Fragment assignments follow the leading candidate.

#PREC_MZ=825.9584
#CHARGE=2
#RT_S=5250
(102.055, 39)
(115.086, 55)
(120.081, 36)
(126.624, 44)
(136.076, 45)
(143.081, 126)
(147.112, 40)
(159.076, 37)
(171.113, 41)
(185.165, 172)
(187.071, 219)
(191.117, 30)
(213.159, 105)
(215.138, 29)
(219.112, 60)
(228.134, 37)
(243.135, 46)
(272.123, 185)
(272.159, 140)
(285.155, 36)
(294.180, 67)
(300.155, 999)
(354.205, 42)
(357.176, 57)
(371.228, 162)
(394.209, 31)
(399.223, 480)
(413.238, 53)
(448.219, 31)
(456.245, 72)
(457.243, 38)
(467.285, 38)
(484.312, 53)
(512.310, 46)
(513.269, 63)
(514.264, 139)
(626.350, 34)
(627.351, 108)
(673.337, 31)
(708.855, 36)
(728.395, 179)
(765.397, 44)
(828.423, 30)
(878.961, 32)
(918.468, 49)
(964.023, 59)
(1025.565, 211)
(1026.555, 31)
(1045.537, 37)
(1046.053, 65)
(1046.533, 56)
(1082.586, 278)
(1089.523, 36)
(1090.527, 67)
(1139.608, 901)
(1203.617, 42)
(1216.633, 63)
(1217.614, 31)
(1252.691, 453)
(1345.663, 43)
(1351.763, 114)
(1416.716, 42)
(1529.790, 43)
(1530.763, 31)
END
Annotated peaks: y1 +K (147.112), y2 +F (294.180), y3 +Y (457.243), y4 +G (514.264), y5 +L (627.351), y6 +T (728.395), y9 +PTV (1025.565), y10 +G (1082.586), y11 +G (1139.608), y12 +I (1252.691), y13 +V (1351.763), b2 +GE (187.071), b3 +I (300.155), b4 +V (399.223), b5 +I (512.310), b7 +GG (626.350), y8-NH3++ (456.245), a2 (159.076), a3 (272.159), a4 (371.228), a5 (484.312), int(IG) (171.113), int(IV-CO) (185.165), int(IV) (213.159), int(TL) (215.138), int(IGG) (228.134), int(EI) (243.135), Imm-E (102.055), Imm-F (120.081), Imm-Y (136.076)
Match: GEIVIGGPTVTLGYFK
Probability correct: 0.99
Mods: none | Monoisotopic mass: 1649.9029 Da | Precursor mass error: -0.4 ppm | Intensity explained: 76% | Bond coverage: 12 of 15 | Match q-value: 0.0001 | Observed mass: 1649.902 Da | Order not shown by the fragments: G1-E2, P8-V10

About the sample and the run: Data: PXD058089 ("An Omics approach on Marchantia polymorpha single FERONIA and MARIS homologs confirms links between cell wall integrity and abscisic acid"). Sample origin: Marchantia polymorpha. Sample conditions: run type: fraction series; material: thallus with rhizoids; pooled conditions: Tak-1, Tak-2, Mpfer-1, Mpmri-1; extract: strong cation exchange fractionation; fraction: SCX fraction 7. Proteolysis: trypsin. Measured on Q Exactive Plus (HCD).